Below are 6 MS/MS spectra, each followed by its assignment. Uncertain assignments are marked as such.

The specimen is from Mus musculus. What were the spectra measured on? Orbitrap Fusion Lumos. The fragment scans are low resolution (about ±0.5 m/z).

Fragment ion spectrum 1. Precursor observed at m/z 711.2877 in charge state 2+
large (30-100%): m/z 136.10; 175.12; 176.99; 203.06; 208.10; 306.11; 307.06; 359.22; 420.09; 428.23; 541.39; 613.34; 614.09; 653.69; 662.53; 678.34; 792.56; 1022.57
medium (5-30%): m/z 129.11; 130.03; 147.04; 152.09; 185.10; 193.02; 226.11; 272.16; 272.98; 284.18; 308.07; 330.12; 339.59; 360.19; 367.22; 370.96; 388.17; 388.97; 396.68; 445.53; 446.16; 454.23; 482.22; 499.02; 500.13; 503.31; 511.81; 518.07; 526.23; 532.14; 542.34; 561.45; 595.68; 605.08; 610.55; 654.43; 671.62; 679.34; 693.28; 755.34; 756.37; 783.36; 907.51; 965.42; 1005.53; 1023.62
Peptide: DSVDDNHLS(+79.97)PSR [almost certain]
Calculated mass: 1420.5620 Da
Bonds covered: 7 of 11
Stretches of unproven order: V3-D4, N6-H7, P10-R12
Fragment ions: y_3 = 359.22, y_4 = 526.23, y_8 = 1005.53, y_8²⁺ = 503.31, y_10²⁺ = 610.55, y_11²⁺ = 653.69, b_2 = 203.06, b_5 = 532.14, b_7 = 783.36, y_4-H3PO4 = 428.23, y_5-H3PO4 = 541.39, y_6-H3PO4 = 678.34, y_7-H3PO4 = 792.56, y_8-H3PO4 = 907.51, y_9-H3PO4 = 1022.57, b_2-H2O = 185.10, b_3-H2O = 284.18, b_9-H3PO4 = 965.42, y_1 or a_2 = 175.12, y_6²⁺ or a_4 = 388.97, parent-H3PO4²⁺ = 662.53, y_3 isotope = 360.19, y_5-H3PO4 isotope = 542.34, y_6-H3PO4 isotope = 679.34, y_9-H3PO4 isotope = 1023.62

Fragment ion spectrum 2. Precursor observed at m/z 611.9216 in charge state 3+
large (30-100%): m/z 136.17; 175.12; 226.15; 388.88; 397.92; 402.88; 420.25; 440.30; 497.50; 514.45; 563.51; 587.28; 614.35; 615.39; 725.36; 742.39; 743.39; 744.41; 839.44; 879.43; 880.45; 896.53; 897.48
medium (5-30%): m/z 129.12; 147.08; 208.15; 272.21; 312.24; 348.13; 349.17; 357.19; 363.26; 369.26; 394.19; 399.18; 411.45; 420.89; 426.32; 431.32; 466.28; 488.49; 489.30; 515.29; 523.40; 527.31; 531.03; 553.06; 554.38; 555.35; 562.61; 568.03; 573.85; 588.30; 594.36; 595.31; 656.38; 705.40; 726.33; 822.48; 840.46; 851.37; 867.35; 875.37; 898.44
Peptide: GREEDSS(+79.97)PGPQSQSHR [more likely than not] or GREEDS(+79.97)SPGPQSQSHR [less likely]
Fragment ions under the best match: y_1 = 175.12, y_2 = 312.24, y_3 = 399.18, y_4 = 527.31, y_5 = 614.35, y_6 = 742.39, y_7 = 839.44, y_7²⁺ = 420.25, y_8 = 896.53, y_9²⁺ = 497.50, b_5 = 587.28, b_6-H2O = 656.38, b_7-H3PO4 = 743.39, b_5 isotope = 588.30, y_5 isotope = 615.39, b_7-H3PO4 isotope = 744.41, y_7 isotope = 840.46

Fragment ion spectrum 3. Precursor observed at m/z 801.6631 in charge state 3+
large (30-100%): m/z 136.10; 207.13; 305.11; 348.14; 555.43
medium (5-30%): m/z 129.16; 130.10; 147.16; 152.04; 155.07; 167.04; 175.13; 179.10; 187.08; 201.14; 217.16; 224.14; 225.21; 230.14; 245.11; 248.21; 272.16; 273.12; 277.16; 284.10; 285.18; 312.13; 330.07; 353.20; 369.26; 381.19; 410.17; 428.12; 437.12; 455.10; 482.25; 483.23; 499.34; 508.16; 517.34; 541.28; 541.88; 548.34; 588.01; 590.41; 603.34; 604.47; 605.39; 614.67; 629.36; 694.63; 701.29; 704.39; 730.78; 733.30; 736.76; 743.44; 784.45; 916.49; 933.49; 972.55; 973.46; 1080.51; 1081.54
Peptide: HS(+79.97)PGEITGPGGHFMTSDSS(+79.97)LTK [less likely] or HS(+79.97)PGEITGPGGHFMTSDS(+79.97)SLTK [less likely] or HS(+79.97)PGEITGPGGHFMTS(+79.97)DSSLTK [less likely] or HS(+79.97)PGEITGPGGHFMT(+79.97)SDSSLTK [less likely]
Fragment ions under the best match: y_1 = 147.16, y_2 = 248.21, b_2 = 305.11, b_6 = 701.29, b_12²⁺ = 604.47, b_14²⁺ = 743.44, y_1-H2O = 129.16, y_5-H3PO4 = 517.34, b_2-H3PO4 = 207.13, b_6-H3PO4 = 603.34, b_7-H3PO4 = 704.39, b_8-H3PO4²⁺ = 381.19, b_12-H3PO4²⁺ = 555.43, a_2 = 277.16, b_4²⁺ or y_2-H2O = 230.14, b_14-H3PO4²⁺ or y_20-H2O³⁺ = 694.63

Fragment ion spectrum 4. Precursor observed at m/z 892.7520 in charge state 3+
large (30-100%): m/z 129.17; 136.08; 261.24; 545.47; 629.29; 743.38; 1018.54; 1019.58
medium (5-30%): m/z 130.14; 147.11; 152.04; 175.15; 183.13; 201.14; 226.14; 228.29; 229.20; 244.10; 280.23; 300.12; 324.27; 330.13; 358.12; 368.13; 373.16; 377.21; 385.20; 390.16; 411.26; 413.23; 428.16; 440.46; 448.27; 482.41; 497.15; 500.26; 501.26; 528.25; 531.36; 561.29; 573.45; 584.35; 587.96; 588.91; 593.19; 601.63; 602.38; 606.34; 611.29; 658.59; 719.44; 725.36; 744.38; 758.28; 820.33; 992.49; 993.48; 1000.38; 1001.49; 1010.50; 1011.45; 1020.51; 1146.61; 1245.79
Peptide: TSSDHTNPTS(+79.97)PLLVKPSDLSEENK [highly likely] or TSSDHTNPT(+79.97)SPLLVKPSDLSEENK [less likely]
Calculated mass: 2675.2327 Da
Bonds covered: 11 of 23
Stretches of unproven order: T1-H5, P8-L13, P16-D18, S20-E21
Fragment ions under the best match: y_1 = 147.11, y_2 = 261.24, y_3 = 390.16, y_5 = 606.34, y_6 = 719.44, y_9 = 1018.54, y_10 = 1146.61, y_11 = 1245.79, b_5 = 528.25, b_6 = 629.29, b_7 = 743.38, y_1-H2O = 129.17, y_9-NH3 = 1001.49, b_7-H2O = 725.36, b_10-H3PO4 = 1010.50, a_5 = 500.26, b_4-H2O or y_3-NH3 = 373.16, b_7 isotope = 744.38, b_10-H3PO4 isotope = 1011.45, y_9 isotope = 1019.58

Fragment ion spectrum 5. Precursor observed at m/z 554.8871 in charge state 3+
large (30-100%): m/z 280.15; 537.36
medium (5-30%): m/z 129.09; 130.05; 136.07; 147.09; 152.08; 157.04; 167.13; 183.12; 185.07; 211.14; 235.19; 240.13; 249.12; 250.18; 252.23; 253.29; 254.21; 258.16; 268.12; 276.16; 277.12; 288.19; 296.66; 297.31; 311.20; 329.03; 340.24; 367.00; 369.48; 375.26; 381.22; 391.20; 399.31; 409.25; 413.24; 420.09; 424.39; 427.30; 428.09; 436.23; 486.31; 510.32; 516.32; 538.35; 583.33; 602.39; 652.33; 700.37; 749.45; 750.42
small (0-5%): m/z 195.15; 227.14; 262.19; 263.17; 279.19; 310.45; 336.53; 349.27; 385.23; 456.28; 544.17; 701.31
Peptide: SPSLS(+79.97)PS(+79.97)PPS(+79.97)PIEK [about even] or S(+79.97)PSLS(+79.97)PSPPS(+79.97)PIEK [less likely] or SPS(+79.97)LS(+79.97)PSPPS(+79.97)PIEK [less likely] or S(+79.97)PSLSPS(+79.97)PPS(+79.97)PIEK [less likely]
Fragment ions under the best match: y_1 = 147.09, y_2 = 276.16, y_4 = 486.31, y_6 = 750.42, y_7²⁺ = 424.39, b_2 = 185.07, b_4 = 385.23, y_1-H2O = 129.09, y_2-H2O = 258.16, y_6-H3PO4 = 652.33, y_7-H3PO4 = 749.45, b_2-H2O = 167.13

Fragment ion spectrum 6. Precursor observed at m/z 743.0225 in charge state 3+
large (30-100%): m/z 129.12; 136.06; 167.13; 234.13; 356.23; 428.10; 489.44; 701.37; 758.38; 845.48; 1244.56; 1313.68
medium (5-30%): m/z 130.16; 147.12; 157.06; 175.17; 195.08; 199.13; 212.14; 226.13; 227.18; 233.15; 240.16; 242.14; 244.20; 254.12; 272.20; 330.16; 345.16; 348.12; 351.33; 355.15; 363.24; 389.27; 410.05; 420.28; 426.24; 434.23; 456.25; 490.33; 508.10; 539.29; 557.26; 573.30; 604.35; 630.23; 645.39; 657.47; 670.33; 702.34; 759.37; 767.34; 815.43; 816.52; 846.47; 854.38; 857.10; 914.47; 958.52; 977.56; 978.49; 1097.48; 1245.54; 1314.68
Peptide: SSPYGT(+79.97)LKPEEISGPGLAESK [about even] or SSPY(+79.97)GTLKPEEISGPGLAESK [less likely] or SS(+79.97)PYGTLKPEEISGPGLAESK [less likely]
Fragment ions under the best match: y_1 = 147.12, y_2 = 234.13, y_3 = 363.24, y_4 = 434.23, y_6 = 604.35, y_7 = 701.37, y_7²⁺ = 351.33, y_8 = 758.38, y_9 = 845.48, y_10 = 958.52, y_13 = 1313.68, y_13²⁺ = 657.47, b_2 = 175.17, b_3 = 272.20, b_8 = 914.47, y_1-H2O = 129.12, y_3-H2O = 345.16, b_2-H2O = 157.06, b_3-H2O = 254.12, a_3 = 244.20, imm(Y) = 136.06, y_7 isotope = 702.34, y_8 isotope = 759.37, y_9 isotope = 846.47, y_13 isotope = 1314.68